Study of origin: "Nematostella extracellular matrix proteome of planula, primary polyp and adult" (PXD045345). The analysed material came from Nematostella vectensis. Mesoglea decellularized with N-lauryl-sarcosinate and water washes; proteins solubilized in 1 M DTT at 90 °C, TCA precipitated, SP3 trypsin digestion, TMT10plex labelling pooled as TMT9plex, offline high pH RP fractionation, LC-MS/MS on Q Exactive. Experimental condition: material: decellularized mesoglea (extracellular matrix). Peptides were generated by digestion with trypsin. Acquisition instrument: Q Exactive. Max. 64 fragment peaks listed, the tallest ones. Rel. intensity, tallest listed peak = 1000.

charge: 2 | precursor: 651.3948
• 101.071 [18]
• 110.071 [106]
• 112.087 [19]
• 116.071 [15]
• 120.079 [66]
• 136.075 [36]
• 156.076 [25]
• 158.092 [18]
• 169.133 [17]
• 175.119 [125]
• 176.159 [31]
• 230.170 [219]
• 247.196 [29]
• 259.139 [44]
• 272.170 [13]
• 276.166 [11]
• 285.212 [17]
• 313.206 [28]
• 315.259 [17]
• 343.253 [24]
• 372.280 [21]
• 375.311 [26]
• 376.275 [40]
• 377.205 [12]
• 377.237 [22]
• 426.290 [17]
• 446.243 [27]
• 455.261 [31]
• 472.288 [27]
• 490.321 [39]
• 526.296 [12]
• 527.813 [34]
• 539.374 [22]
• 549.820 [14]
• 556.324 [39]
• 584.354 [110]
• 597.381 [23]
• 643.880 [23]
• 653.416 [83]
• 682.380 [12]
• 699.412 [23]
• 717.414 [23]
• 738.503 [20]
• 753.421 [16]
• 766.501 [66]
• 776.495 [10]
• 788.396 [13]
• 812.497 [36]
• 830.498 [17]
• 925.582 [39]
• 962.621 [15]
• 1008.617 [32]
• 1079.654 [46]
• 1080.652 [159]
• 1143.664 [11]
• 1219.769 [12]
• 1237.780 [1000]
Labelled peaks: Imm-R-NH3 112.087, y1-NH3+ 158.092, y1+ 175.119, whole tag 230.170, y2-NH3+ 259.139, y2+ 276.166, b1+ 377.205, b2-CH4SO+ 426.290, y4-NH3+ 455.261, y4+ 472.288, b3-CH4SO+ 539.374, b4-CH4SO+ 653.416, y6+ 699.412, b4+ 717.414, b5-CH4SO+ 766.501, y7+ 812.497, b5+ 830.498, y8+ 925.582, b7-CH4SO+ 962.621, b7-H2O+ 1008.617
Proposed sequence: (+229.16)-M(+15.99)LLNLPVTR - strong, 90%
Chemical formula: C55[13C]4H105N14[15N]O15S
Mass error: +0.8 ppm
Cleavages seen: 7 of 8
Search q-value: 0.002
Protein match: Prohibitin (NEMVEDRAFT_v1g177481, A7RG85)
Location: 266-274
Protein's organism: Nematostella vectensis
Measured neutral mass: 1300.775 Da
Residues the ladder does not order: P6-V7